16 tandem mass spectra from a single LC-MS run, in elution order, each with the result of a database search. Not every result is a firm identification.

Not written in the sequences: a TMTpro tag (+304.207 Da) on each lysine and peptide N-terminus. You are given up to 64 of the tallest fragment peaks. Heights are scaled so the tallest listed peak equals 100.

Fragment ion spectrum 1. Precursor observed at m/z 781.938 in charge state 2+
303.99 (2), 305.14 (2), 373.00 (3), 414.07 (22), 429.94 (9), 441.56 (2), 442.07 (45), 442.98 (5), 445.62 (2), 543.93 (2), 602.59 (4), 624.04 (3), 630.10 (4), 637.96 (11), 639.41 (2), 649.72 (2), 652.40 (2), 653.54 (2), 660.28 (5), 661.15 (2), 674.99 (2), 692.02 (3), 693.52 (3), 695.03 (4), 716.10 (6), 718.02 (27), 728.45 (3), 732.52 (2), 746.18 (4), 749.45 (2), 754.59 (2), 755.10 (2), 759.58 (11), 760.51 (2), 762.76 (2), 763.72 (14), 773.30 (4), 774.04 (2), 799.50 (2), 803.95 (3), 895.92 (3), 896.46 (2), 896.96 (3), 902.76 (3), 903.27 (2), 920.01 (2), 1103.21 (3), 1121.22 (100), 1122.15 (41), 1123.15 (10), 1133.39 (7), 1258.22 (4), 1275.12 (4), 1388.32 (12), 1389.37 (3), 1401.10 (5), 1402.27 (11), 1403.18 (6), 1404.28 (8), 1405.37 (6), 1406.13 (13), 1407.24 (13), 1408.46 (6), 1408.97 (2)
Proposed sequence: HPQHVTEAALR
Reliability: 99%
Modified residues: only the fixed ones
Cleavages seen: 6 of 10
Neutral mass: 1561.861 Da
Explained peaks: 414.07 is a1, 429.94 is y4, 442.07 is b1, 442.98 is b1 13C, 660.28 is y6, 661.15 is y6 13C, 759.58 is y7, 760.51 is y7 13C, 896.46 is y8, 903.27 is b5, 1121.22 is y10, 1122.15 is y10 13C, 1133.39 is b7, 1388.32 is b10, 1389.37 is b10 13C

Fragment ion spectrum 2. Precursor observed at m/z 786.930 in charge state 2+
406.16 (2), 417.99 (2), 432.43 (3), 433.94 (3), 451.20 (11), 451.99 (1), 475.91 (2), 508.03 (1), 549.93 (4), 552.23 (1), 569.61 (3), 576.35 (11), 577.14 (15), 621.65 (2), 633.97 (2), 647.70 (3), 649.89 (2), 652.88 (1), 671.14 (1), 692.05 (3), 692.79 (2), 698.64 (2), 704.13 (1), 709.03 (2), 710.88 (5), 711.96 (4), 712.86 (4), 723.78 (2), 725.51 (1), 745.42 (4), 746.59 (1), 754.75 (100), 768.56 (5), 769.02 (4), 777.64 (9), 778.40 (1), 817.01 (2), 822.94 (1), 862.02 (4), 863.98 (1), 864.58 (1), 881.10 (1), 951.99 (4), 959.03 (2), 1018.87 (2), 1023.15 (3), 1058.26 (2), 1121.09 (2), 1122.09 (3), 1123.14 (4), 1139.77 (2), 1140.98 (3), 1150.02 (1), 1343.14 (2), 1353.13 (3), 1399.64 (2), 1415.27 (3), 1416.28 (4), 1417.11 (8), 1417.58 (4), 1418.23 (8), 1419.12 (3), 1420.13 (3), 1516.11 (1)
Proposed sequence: EQM[+15.9949]GDAAVK
Reliability: 90%
Modified residues: oxidation on M3
Cleavages seen: 4 of 8
Neutral mass: 1571.845 Da
Explained peaks: 432.43 is y6(2+), 451.20 is y1, 549.93 is y2, 777.64 is parent-H2O(2+), 951.99 is b6, 1023.15 is b7, 1122.09 is b8

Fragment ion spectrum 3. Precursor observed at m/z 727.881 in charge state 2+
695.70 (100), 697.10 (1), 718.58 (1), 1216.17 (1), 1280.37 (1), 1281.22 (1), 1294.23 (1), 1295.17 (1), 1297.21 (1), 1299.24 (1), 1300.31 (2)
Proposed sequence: SNM[+15.9949]ITQGIDR
Reliability: 60%
Next best: something else (40%)
Neutral mass: 1453.747 Da
Explained peaks: nothing assigned

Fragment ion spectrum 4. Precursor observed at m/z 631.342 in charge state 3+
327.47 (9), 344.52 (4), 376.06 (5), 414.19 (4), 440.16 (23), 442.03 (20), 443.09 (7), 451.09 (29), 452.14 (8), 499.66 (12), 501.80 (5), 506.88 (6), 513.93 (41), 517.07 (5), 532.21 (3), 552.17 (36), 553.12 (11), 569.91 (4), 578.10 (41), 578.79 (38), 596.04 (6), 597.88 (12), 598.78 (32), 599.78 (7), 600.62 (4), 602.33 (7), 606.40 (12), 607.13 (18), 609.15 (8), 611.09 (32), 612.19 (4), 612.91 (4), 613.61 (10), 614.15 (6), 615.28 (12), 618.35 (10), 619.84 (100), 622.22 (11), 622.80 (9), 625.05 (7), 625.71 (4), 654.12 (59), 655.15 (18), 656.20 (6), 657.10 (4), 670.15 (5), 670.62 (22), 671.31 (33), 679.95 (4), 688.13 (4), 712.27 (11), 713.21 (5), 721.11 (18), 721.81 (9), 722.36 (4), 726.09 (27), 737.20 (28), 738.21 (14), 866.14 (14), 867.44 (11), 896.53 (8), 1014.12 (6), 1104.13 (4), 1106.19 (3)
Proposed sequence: HPDPQFEGQTK
Reliability: 99%
Modified residues: only the fixed ones
Cleavages seen: 9 of 10
Neutral mass: 1891.004 Da
Explained peaks: 327.47 is b3(2+), 376.06 is b4(2+), 440.16 is b5(2+), 442.03 is b1, 443.09 is b1 13C, 451.09 is y1, 452.14 is y1 13C, 513.93 is b6(2+), 552.17 is y2, 553.12 is y2 13C, 578.10 is b7(2+), 607.13 is b8(2+), 619.84 is y8(2+), 654.12 is b3, 655.15 is b3 13C, 671.31 is b9(2+), 712.27 is b10-H2O(2+), 721.11 is b10(2+), 726.09 is y10(2+), 737.20 is y4, 738.21 is y4 13C

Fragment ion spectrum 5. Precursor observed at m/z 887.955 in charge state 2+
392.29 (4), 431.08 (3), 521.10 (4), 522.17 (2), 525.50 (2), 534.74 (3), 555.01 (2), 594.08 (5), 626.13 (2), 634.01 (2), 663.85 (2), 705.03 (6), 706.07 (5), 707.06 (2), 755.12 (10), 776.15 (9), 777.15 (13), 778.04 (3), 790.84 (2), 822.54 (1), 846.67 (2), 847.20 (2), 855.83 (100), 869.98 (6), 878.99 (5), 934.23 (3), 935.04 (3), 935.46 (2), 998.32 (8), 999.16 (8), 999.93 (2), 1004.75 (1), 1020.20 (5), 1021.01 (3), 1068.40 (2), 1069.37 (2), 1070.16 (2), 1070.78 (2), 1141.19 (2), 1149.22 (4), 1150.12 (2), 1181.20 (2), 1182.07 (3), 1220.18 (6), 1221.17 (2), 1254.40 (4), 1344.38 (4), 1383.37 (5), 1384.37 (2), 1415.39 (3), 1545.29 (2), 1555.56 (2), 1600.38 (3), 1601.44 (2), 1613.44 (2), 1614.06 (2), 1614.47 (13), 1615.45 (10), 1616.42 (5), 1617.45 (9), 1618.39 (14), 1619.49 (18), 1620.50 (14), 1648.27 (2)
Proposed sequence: SYAEQNALYAQGR
Reliability: 90%
Modified residues: only the fixed ones
Cleavages seen: 9 of 12
Neutral mass: 1773.895 Da
Explained peaks: 431.08 is y4, 555.01 is b2, 594.08 is y5, 626.13 is b3, 755.12 is b4, 1020.20 is y9, 1021.01 is y9 13C, 1068.40 is b7, 1069.37 is b7 13C, 1149.22 is y10, 1150.12 is y10 13C, 1181.20 is b8, 1220.18 is y11, 1221.17 is y11 13C, 1344.38 is b9, 1383.37 is y12, 1384.37 is y12 13C, 1415.39 is b10, 1600.38 is b12, 1601.44 is b12 13C

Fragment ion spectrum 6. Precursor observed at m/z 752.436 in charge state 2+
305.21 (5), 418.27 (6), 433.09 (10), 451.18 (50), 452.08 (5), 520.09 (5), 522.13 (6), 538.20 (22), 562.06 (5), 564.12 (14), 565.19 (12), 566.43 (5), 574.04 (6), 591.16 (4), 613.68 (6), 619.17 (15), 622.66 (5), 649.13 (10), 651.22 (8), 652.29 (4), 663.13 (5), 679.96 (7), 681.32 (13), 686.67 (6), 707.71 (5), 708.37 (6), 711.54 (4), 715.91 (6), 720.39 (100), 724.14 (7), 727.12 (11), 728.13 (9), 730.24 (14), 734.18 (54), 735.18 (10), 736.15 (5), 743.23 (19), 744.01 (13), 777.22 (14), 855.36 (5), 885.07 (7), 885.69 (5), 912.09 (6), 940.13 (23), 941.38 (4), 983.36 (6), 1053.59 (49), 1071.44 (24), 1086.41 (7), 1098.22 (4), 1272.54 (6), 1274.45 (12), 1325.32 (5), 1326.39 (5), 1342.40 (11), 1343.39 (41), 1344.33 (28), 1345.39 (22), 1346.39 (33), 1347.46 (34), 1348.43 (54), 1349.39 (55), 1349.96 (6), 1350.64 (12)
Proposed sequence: QGEGTYLK
Reliability: 95%
Modified residues: only the fixed ones
Cleavages seen: 5 of 7
Neutral mass: 1502.857 Da
Explained peaks: 433.09 is b1, 451.18 is y1, 452.08 is y1 13C, 564.12 is y2, 591.16 is a3, 619.17 is b3, 743.23 is parent-H2O(2+), 777.22 is b5, 1053.59 is b7, 1071.44 is y7

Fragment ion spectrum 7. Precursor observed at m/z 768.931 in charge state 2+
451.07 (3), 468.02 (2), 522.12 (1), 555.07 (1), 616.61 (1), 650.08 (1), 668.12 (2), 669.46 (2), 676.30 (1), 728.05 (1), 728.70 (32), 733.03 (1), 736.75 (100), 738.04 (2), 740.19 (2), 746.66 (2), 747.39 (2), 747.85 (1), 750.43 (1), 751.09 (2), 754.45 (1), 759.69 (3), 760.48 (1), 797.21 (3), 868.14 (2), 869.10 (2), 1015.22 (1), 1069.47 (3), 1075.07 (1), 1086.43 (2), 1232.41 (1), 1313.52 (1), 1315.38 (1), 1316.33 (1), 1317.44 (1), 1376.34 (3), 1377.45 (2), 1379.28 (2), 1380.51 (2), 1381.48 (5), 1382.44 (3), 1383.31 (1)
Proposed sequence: YSIEAM[+15.9949]AK
Reliability: 90%
Modified residues: oxidation on M6
Cleavages seen: 6 of 7
Neutral mass: 1535.847 Da
Explained peaks: 451.07 is y1, 468.02 is b1, 522.12 is y2, 668.12 is b3, 740.19 is y4, 759.69 is parent-H2O(2+), 797.21 is b4, 868.14 is b5, 1069.47 is y7, 1086.43 is b7

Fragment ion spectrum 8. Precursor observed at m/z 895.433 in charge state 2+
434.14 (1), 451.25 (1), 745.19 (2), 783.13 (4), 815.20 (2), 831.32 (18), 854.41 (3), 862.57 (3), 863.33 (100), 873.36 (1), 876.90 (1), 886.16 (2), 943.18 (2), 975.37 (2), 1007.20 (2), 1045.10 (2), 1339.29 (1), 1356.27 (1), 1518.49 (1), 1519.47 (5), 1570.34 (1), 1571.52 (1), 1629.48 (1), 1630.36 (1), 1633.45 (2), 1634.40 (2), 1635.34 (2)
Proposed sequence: EAYDM[+15.9949]DM[+15.9949]FK
Reliability: 90%
Modified residues: oxidation on M5 and oxidation on M7
Cleavages seen: 2 of 8
Neutral mass: 1788.851 Da
Explained peaks: 745.19 is y3, 783.13 is b4

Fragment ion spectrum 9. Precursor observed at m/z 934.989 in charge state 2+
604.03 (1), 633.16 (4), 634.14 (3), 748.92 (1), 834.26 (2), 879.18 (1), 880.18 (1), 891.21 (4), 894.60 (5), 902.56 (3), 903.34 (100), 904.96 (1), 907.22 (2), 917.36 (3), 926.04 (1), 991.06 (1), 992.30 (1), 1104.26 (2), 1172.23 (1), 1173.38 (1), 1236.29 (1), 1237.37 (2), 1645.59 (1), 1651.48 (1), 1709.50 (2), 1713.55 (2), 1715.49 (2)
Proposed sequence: SM[+15.9949]NIILEDTAQGTR
Reliability: 60%
Next best: something else (40%)
Neutral mass: 1867.963 Da
Explained peaks: 633.16 is y6

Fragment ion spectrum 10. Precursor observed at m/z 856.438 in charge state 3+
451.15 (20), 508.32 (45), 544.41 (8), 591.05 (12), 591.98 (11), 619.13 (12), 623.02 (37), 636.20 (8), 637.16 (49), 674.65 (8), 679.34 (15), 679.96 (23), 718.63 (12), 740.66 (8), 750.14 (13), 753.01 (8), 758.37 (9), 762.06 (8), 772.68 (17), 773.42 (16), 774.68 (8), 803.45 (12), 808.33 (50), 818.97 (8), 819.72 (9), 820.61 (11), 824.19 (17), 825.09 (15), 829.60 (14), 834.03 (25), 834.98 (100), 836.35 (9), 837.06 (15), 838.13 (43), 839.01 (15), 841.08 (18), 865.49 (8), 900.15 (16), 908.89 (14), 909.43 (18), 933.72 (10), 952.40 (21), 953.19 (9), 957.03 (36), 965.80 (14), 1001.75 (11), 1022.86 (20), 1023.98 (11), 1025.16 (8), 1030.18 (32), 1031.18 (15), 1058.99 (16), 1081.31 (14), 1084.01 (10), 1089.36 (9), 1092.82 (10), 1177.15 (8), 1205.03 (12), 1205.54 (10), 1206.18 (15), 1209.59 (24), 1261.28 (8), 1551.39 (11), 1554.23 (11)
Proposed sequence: EM[+15.9949]VQAHGGDIWADSIEGK
Reliability: 98%
Modified residues: oxidation on M2
Cleavages seen: 8 of 17
Neutral mass: 2566.292 Da
Explained peaks: 451.15 is y1, 508.32 is y2, 623.02 is b9(2+), 637.16 is y3, 679.96 is b10(2+), 750.14 is y4, 772.68 is b11(2+), 808.33 is b4 or b12(2+), 909.43 is b14(2+), 952.40 is y6, 957.03 is b15-H2O(2+), 965.80 is b15(2+), 1030.18 is b16(2+), 1209.59 is y8

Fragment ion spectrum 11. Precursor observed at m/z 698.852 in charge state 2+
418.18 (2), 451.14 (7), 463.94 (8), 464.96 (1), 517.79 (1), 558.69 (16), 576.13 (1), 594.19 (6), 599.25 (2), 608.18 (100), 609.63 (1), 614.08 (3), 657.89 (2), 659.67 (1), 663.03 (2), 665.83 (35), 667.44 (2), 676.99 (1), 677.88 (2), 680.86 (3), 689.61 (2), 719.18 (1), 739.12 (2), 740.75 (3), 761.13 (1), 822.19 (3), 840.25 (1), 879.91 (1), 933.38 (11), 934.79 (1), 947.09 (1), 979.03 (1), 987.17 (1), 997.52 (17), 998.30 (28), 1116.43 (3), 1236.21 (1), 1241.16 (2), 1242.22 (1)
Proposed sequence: ISAYTM[+15.9949]EVY
Reliability: 90%
Modified residues: oxidation on M6
Cleavages seen: 3 of 8
Neutral mass: 1395.689 Da
Explained peaks: 418.18 is b1, 689.61 is parent-H2O(2+), 739.12 is b4, 822.19 is b5-H2O, 1116.43 is b7

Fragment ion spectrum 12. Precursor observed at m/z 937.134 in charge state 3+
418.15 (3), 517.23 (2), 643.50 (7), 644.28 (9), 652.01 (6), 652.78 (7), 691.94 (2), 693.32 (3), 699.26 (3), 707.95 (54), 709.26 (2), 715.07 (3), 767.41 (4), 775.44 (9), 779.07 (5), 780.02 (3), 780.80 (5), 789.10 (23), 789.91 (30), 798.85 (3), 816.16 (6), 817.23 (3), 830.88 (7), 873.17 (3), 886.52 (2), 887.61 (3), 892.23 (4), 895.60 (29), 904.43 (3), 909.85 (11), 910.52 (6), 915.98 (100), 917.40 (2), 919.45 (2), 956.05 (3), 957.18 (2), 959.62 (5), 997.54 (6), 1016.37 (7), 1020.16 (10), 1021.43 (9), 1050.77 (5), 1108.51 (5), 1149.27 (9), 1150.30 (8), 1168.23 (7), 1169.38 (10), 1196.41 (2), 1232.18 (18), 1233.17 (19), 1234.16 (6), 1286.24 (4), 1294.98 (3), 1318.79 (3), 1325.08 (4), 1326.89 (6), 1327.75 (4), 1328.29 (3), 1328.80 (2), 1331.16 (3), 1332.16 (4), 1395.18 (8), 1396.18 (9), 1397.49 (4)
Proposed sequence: LVGLEGFEHQYPDQLSGGM[+15.9949]QQR
Reliability: 99%
Modified residues: oxidation on M19
Cleavages seen: 12 of 21
Neutral mass: 2808.380 Da
Explained peaks: 418.15 is b1, 517.23 is b2, 644.28 is b9(2+), 691.94 is y6, 707.95 is b10(2+) or y18(3+), 779.07 is y7, 780.02 is y7 13C, 789.10 is b11(2+), 816.16 is b5, 817.23 is b5 13C, 873.17 is b6, 892.23 is y8, 895.60 is b13(2+) or y15(2+), 1020.16 is y9, 1149.27 is b8, 1196.41 is y21(2+), 1232.18 is y11, 1286.24 is b9, 1395.18 is y12, 1397.49 is b10-NH3

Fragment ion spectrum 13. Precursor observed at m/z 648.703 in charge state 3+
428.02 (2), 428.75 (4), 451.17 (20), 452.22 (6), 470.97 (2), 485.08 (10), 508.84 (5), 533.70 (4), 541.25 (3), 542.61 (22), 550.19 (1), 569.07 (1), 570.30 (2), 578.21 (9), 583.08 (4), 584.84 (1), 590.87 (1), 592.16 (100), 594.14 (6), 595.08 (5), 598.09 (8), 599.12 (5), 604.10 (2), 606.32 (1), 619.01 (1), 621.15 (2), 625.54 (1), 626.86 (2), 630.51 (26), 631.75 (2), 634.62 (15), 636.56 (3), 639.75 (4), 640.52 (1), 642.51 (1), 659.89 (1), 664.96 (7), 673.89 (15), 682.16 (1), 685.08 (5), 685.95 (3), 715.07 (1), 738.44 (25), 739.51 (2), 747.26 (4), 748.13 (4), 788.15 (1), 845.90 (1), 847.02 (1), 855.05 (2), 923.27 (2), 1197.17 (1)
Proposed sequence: LAEEVGLDGASFK
Reliability: 90%
Modified residues: only the fixed ones
Cleavages seen: 4 of 12
Neutral mass: 1943.087 Da
Explained peaks: 451.17 is y1, 508.84 is b7(2+), 598.09 is y2, 621.15 is b10-H2O(2+), 630.51 is b10(2+), 673.89 is b11(2+), 685.08 is y3, 685.95 is y3 13C, 738.44 is b12-H2O(2+) or y4-H2O

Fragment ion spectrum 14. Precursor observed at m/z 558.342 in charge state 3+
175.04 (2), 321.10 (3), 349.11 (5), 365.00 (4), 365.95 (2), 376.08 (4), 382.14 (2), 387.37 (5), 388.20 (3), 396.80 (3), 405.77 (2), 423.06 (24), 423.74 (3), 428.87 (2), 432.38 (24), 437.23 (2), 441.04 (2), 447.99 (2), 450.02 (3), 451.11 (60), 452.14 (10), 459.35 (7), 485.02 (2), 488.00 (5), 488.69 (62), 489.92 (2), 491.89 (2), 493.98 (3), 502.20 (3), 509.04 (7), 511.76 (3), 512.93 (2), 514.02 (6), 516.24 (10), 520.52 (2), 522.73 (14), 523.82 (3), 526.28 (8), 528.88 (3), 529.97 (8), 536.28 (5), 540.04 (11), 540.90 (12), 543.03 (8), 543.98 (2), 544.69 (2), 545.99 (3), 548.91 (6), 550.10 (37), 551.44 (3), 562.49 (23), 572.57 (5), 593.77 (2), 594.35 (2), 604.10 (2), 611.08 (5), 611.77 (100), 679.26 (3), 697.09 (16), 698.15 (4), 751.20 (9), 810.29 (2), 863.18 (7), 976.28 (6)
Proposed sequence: EATVSALFVK
Reliability: 99%
Modified residues: only the fixed ones
Cleavages seen: 5 of 9
Neutral mass: 1672.004 Da
Explained peaks: 423.06 is b6-H2O(2+), 441.04 is y5(2+), 451.11 is y1, 452.14 is y1 13C, 488.69 is b7(2+), 550.10 is y2, 562.49 is b8(2+), 611.77 is b9(2+), 697.09 is y3, 698.15 is y3 13C, 810.29 is y4, 863.18 is b6, 976.28 is b7

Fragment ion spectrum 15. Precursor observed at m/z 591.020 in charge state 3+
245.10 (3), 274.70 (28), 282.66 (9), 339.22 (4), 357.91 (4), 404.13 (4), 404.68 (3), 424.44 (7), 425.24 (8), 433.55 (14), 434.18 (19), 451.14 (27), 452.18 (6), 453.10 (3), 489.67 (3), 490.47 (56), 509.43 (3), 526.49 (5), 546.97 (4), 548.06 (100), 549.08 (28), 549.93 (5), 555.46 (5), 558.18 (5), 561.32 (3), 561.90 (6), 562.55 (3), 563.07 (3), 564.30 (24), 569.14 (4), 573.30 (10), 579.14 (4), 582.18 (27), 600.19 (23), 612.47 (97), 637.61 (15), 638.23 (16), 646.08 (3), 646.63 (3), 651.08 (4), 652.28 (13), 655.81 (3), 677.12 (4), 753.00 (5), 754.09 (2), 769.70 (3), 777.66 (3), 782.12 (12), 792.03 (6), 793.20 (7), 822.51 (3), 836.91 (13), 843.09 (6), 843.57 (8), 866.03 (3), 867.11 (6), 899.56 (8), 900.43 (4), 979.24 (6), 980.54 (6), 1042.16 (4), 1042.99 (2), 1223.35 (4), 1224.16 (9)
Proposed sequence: AYITLLDEPK
Reliability: 99%
Modified residues: only the fixed ones
Cleavages seen: 5 of 9
Neutral mass: 1770.038 Da
Explained peaks: 274.70 is y2(2+), 425.24 is b5-H2O(2+) or b5-NH3(2+), 433.55 is b5(2+), 451.14 is y1, 452.18 is y1 13C, 490.47 is b6(2+), 548.06 is y2 or b7(2+), 612.47 is b8(2+), 652.28 is b3

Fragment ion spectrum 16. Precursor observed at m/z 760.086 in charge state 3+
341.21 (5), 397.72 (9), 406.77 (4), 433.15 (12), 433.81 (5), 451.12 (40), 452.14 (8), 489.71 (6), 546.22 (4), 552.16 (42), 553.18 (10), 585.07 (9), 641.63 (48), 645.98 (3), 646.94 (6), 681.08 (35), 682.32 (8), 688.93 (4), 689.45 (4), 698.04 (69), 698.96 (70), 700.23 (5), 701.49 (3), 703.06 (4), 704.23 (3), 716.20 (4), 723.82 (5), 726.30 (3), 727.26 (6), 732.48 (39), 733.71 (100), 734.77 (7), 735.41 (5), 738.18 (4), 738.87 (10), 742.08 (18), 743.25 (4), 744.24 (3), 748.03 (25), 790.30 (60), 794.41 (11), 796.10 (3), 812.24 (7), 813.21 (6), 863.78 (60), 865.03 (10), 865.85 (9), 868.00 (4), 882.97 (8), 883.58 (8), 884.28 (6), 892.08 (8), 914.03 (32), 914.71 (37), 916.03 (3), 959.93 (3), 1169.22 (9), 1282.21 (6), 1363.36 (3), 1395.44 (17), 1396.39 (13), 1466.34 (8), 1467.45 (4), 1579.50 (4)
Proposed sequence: LTGYEADDLIALM[+15.9949]TK
Reliability: 99%
Modified residues: oxidation on M13
Cleavages seen: 7 of 14
Neutral mass: 2277.236 Da
Explained peaks: 433.15 is y1-H2O or y5-H2O(2+), 451.12 is y1, 452.14 is y1 13C, 546.22 is y7-H2O(2+), 552.16 is y2, 553.18 is y2 13C, 585.07 is b8(2+), 641.63 is b9(2+), 698.04 is b10(2+), 733.71 is b11(2+), 790.30 is b12(2+), 812.24 is y4, 863.78 is b13(2+), 914.71 is b14(2+), 1169.22 is b8, 1395.44 is b10, 1396.39 is b10 13C, 1579.50 is b12

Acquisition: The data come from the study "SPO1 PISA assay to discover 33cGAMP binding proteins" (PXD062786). The analysed material came from Bacillus phage SPO1. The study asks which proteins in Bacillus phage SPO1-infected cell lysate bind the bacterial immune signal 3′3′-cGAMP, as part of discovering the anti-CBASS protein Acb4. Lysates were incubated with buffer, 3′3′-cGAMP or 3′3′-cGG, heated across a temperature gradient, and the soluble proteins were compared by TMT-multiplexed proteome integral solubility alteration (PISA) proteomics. Experimental condition: material: phage-infected cell lysate; extract: soluble protein after heat treatment (PISA); multiplexed conditions: buffer control, 3′3′-cGAMP 200 µM, 3′3′-cGG 200 µM; heat gradient 48–58 °C. Digestion protease: trypsin. Recorded with CID fragmentation (instrument: Orbitrap Eclipse). Fragment m/z values are accurate only to about 0.5.